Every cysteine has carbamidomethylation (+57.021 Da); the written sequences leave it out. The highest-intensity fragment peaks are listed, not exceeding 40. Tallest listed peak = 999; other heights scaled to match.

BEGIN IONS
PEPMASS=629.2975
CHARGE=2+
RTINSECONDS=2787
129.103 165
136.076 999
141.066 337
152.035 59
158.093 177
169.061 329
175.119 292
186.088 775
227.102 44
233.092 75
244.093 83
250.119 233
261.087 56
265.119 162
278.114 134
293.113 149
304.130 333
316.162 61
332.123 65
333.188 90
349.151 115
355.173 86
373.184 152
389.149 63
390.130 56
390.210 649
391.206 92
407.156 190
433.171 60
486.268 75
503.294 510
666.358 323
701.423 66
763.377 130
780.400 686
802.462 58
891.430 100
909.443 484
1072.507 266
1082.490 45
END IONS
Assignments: y1 at 175.119; y3 at 333.188; y4 at 390.210; y5 at 503.294; y6 at 666.358; y7 at 780.400; y8 at 909.443; y9 at 1072.507; b2 at 186.088; b3 at 349.151; y3-NH3 at 316.162; y4-NH3 at 373.184; y5-NH3 at 486.268; y7-NH3 at 763.377; y8-H2O at 891.430; b2-NH3 at 169.061; b3-NH3 at 332.123; a2 at 158.093; internal EN at 244.093; internal NY-CO at 250.119; internal YE-CO at 265.119; internal NY at 278.114; internal YE at 293.113; internal NYE-H2O at 389.149; internal NYE at 407.156; Y immonium at 136.076
Ranked matches:
  ANYENYLGGTR: secure
Modifications: none
Theoretical neutral mass: 1256.5786 Da
Precursor error: +1.5 ppm
Matched intensity: 83%
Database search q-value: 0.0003
Source protein: Galactose/glucose-binding lipoprotein (mglB, Q73KK1)
Protein positions: 303-313
Precursor neutral mass: 1256.580 Da

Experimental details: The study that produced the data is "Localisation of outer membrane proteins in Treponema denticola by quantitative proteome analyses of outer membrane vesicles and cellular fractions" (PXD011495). The sample comes from Treponema denticola ATCC 35405. Experimental condition: strain: ATCC 35405. The digesting enzyme was trypsin. The mass spectrometer used was Q Exactive, with HCD as the fragmentation method.